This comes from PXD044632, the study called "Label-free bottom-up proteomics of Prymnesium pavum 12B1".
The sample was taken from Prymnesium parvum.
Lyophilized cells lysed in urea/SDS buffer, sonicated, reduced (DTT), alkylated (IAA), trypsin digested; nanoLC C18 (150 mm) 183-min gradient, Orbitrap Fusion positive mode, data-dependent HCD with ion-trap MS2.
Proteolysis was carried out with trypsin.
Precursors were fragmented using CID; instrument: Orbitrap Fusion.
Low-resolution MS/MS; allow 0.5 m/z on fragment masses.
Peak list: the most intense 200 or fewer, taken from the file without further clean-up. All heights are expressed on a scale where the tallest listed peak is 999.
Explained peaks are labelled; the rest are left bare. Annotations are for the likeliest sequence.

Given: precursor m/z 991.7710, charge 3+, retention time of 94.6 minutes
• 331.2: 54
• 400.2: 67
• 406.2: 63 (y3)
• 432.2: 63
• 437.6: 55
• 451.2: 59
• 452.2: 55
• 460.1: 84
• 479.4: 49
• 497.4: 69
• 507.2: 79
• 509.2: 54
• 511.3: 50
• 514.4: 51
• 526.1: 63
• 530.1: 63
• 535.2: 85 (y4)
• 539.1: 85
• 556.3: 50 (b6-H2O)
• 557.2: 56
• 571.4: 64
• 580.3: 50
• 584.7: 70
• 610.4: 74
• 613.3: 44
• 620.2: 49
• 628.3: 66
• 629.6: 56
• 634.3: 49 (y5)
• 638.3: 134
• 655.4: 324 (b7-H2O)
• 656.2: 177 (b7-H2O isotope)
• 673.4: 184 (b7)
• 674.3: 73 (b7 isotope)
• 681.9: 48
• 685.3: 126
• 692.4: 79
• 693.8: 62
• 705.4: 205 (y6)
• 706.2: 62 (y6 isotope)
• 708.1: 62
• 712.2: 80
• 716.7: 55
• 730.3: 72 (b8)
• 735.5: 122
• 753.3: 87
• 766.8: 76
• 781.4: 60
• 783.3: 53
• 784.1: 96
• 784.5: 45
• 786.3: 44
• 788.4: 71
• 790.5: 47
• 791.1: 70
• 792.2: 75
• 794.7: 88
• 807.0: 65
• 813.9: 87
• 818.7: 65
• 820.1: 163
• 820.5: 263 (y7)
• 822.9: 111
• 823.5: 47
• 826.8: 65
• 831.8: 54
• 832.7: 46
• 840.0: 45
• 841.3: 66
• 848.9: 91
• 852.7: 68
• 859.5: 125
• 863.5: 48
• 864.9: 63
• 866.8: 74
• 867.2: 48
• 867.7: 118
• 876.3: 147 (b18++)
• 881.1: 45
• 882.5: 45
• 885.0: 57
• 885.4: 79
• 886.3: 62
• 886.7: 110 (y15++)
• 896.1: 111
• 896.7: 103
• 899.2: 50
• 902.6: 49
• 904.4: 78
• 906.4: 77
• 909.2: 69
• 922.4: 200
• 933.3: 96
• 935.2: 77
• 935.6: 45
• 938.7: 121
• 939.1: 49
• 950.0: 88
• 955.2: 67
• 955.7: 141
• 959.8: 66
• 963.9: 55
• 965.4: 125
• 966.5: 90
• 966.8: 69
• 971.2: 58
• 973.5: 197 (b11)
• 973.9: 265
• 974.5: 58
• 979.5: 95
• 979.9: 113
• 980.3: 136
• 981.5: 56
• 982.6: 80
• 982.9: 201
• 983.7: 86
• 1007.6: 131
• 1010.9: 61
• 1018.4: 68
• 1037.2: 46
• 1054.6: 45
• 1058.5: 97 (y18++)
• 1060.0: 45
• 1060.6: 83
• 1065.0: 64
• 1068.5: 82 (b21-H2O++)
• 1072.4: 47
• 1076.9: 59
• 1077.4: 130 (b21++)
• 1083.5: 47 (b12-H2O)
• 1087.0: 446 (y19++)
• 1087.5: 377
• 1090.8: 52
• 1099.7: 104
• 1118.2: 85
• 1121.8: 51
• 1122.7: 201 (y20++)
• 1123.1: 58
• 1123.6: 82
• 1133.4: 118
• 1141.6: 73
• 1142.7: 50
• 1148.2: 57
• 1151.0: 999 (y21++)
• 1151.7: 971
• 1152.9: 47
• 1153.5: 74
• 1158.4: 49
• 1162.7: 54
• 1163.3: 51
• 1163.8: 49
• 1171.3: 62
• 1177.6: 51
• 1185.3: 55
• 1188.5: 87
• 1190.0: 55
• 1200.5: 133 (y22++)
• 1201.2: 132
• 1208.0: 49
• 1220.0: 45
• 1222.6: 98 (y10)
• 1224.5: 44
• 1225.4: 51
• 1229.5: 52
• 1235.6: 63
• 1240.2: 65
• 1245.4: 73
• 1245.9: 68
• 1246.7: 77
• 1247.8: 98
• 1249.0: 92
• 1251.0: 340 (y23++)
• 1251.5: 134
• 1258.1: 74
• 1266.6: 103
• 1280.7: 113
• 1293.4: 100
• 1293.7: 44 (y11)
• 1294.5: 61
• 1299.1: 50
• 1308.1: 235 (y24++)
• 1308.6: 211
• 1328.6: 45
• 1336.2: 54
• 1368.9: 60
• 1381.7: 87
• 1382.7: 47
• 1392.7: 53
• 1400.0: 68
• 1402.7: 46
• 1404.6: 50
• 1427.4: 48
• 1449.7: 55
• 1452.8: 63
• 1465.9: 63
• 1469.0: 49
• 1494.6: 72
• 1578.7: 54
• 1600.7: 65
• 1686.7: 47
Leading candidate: GSDVNTVGAGDQTPLHMAC[Carbamidomethyl]ELDAVEC[Carbamidomethyl]AR, secure
Molecular formula: C119H193N37O46S3
Calculated monoisotopic mass: 2972.3063 Da
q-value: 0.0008
Species: Prymnesium parvum
Order taken from the database: G1-V4, Q12-T13, P14-M17, C19-L21, C26-R28